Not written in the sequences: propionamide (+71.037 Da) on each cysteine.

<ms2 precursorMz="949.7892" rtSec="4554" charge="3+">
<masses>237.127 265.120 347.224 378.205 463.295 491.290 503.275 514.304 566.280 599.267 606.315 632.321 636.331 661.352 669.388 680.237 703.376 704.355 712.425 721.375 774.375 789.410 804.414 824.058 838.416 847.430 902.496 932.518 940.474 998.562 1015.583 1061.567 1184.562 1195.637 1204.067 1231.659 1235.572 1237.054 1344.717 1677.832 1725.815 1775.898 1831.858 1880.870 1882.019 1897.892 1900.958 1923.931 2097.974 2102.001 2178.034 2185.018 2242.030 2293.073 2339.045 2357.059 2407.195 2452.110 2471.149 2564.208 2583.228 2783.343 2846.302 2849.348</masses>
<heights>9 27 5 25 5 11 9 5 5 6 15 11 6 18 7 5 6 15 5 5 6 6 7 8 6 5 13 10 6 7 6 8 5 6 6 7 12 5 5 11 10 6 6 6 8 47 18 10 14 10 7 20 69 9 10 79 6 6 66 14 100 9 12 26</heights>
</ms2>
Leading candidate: TYLLDGSCM(ox)VEESGTLESQLEATKR (strong, 90%)
Elemental formula: C118H195N31O46S2; Precursor mass error: +5.0 ppm; Explained intensity: 51%; Backbone bonds with an ion: 10 of 24; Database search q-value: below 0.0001; Protein: Spectrin alpha chain, non-erythrocytic 1 (SPTAN1, Q13813); Position in protein: 2226-2250; Species: Homo sapiens; Observed mass: 2846.346 Da; Order not shown by the fragments: T1-Y2, M9-V10, E11-L16, S18-R25
Fragment assignments: y8 (932.518), y9 (1061.567), y15 (1677.832), y17 (1923.931), y18 (2097.974), y19 (2185.018), y20 (2242.030), y21 (2357.059), y22²⁺ (1235.572), y22³⁺ (824.058), y23 (2583.228), b2 (265.120), b3 (378.205), b4 (491.290), b5 (606.315), y20-CH4SO (2178.034), y21-CH4SO (2293.073), y21-H2O (2339.045), y22-H2O (2452.110), a2 (237.127), a4 (463.295)

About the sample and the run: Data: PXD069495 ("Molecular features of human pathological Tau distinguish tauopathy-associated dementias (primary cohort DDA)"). Taxon: Homo sapiens. Sample details: material: cerebral cortex; clinical group: Alzheimer disease; extract: sarkosyl-insoluble fraction. The protease here was trypsin. Acquisition was done on timsTOF Pro.